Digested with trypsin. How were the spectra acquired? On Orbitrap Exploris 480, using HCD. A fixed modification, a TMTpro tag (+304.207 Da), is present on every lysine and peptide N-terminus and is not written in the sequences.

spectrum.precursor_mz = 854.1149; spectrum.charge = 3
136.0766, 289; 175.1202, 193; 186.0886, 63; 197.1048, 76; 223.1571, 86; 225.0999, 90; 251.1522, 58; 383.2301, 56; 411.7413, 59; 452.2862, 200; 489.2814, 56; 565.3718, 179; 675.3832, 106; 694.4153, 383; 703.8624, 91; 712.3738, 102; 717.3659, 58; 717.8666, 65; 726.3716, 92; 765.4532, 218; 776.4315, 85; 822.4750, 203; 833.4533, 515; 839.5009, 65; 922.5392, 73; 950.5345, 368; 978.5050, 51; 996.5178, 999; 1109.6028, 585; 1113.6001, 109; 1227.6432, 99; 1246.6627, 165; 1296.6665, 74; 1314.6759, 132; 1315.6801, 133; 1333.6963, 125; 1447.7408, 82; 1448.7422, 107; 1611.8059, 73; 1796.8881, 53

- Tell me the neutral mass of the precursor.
  2559.323 Da, the result of (m/z minus 1.00728) times 3.

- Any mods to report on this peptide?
  No, none to report.

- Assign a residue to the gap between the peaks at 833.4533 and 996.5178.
  That is a gap of 163.0645, so it matches tyrosine (Y) (residue mass 163.0633).

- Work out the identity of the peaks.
    175.1202 y1 +R
  489.2814 y4 +QSV
  675.3832 y6 +SV
  776.4315 y7 +T
  833.4533 y8 +G
  996.5178 y9 +Y
  1109.6028 y10 +L
  1246.6627 y11 +H
  1333.6963 y12 +S
  1447.7408 y13 +N
  452.2862 b1 +F
  565.3718 b2 +I
  694.4153 b3 +E
  765.4532 b4 +A
  822.4750 b5 +G
  950.5345 b6 +Q
  1113.6001 b7 +Y
  1227.6432 b8 +N
  1314.6759 b9 +S
  726.3716 b10++ +H
  978.5050 y9-H2O
  1315.6801 y12-H2O
  1296.6665 b9-H2O
  717.3659 b10-H2O++
  922.5392 a6
  186.0886 GQ internal
  197.1048 SH-CO internal
  223.1571 HL-CO internal
  225.0999 SH internal
  251.1522 HL internal
  136.0766 imm. Y
  717.8666 b10-H2O++ isotope
  1448.7422 y13 isotope

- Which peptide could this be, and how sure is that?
  FIEAGQYNSHLYGTSVQSVR
Assignment confidence: 99%
Other candidates: none

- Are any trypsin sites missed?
  There are none.

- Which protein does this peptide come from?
  Disks large homolog 4 (Dlg4, Q62108), residues 598 to 617.